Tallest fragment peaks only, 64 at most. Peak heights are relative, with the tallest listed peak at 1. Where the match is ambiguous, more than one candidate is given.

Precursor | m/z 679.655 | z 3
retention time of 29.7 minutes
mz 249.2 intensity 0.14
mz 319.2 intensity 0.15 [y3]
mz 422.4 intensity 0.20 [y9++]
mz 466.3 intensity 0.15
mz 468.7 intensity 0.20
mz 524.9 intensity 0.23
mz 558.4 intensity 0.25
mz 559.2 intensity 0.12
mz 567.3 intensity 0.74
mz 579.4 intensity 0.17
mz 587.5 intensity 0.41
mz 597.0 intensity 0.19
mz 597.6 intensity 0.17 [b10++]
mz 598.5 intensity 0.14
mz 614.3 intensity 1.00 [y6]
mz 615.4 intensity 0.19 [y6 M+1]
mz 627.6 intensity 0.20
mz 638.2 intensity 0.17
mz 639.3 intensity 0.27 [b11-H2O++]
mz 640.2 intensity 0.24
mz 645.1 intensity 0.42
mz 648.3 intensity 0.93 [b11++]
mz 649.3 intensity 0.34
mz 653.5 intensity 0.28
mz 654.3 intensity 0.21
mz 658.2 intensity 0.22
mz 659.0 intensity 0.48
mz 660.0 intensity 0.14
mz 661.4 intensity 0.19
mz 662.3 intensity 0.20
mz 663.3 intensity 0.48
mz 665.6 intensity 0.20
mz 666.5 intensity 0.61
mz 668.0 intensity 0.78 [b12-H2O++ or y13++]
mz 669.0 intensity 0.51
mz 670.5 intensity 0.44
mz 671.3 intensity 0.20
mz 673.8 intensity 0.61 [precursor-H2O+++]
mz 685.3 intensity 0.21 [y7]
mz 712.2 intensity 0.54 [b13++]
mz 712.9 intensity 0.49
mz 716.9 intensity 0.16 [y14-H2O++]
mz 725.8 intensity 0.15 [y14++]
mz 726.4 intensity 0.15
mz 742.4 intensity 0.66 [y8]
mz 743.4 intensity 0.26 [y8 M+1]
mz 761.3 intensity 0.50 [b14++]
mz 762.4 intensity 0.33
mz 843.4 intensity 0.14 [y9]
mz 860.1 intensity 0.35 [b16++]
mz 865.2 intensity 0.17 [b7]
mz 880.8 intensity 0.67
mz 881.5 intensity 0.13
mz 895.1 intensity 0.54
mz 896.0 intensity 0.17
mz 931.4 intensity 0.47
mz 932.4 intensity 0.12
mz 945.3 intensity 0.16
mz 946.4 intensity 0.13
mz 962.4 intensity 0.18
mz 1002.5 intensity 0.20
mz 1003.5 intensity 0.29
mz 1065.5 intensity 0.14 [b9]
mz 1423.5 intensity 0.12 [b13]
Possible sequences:
1. VMDQIDYAEETGAPVVDGK [99%]
Modified residues: none | Molecular formula: C87H137N21O33S | Calculated monoisotopic mass: 2035.9408 Da | Intensity explained: 38% | Cleavages seen: 9 of 18 | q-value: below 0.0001

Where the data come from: Sample from Eubacterium limosum. Experimental condition: strain: ATCC 8486; genome: CP019962.1; material: cells; treatment: gamma-butyrobetaine as growth substrate; dose: 50 mM; medium: defined anaerobic low salt medium. The sample was digested using trypsin. Source instrument: Orbitrap Fusion. Fragments were measured at unit resolution, so match them within 0.5 m/z.